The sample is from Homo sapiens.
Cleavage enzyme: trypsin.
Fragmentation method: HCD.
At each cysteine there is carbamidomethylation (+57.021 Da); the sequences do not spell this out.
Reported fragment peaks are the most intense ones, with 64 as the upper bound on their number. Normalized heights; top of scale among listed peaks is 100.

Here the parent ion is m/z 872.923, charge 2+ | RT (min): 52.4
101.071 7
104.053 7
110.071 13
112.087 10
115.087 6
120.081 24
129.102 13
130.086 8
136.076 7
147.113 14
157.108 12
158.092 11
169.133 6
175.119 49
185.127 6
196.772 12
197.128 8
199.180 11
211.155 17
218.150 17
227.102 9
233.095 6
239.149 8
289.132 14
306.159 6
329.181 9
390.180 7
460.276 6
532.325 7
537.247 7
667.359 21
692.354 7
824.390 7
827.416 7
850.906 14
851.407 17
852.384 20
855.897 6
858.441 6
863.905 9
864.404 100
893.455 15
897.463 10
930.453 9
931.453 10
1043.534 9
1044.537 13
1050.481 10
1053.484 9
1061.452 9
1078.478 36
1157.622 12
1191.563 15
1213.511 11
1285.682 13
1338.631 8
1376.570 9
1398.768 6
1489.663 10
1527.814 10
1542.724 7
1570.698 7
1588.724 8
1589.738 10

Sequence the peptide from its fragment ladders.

The precursor has m/z 872.923 and charge 2+, which gives a neutral mass of 1743.831 Da.

y-ion series, C-terminus onward, starting at 19.018 (water plus a proton):
y1 175.119: +156.101 = R
y2 306.159: +131.040 = M
y? 667.359: +361.200 = a gap, left open
y? 893.455: +226.096 = a gap that could be E + P
y? 1053.484: +160.029 = C(+57.02)
y? 1213.511: +160.027 = C(+57.02)
y? 1376.570: +163.059 = Y
y? 1489.663: +113.093 = L/I
y? 1588.724: +99.061 = V
Whole peptide (MH+) minus the last y ion: 156.11 = R

Beginning at a proton (1.007), read the b ions from the N-terminus:
b? 532.325: +531.318 = a gap, left open
b? 692.354: +160.029 = C(+57.02)
b? 852.384: +160.030 = C(+57.02)
b? 1078.478: +226.094 = a gap that could be E + P
b? 1191.563: +113.085 = L/I
b? 1338.631: +147.068 = F
Delta mass, final b ion to full peptide (MH+ minus water): 388.20 = a gap, left open

From b 1338.631, y 306.159 and the neutral mass: 101.06 = T

The steps fix RVLYCC<226.094>LFTMR, where a mass stands for residues that they leave open. L stands for leucine or isoleucine, which have the same mass.

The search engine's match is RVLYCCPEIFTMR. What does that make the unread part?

226.094 Da is PE, whose residues add up to 226.095.
Peptide mass: 1743.826 Da (calculated).

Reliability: confident
Peaks accounted for:
- M immonium, 104.053
- R-NH3 immonium, 112.087
- F immonium, 120.081
- Y immonium, 136.076
- y1-H2O, 157.108
- y1-NH3, 158.092
- y1, 175.119
- internal-PE, 227.102
- internal-TM, 233.095
- b2-NH3, 239.149
- y2-NH3, 289.132
- y2, 306.159
- y3-NH3, 390.180
- b4, 532.325
- y4-NH3, 537.247
- y5, 667.359
- b5, 692.354
- a6, 824.390
- b6, 852.384
- p-NH3++, 864.404
- y7, 893.455
- a8, 1050.481
- y8, 1053.484
- b8-NH3, 1061.452
- b8, 1078.478
- b9, 1191.563
- y9, 1213.511
- b10, 1338.631
- y10, 1376.570
- y11, 1489.663
- y12, 1588.724
- y12 13C, 1589.738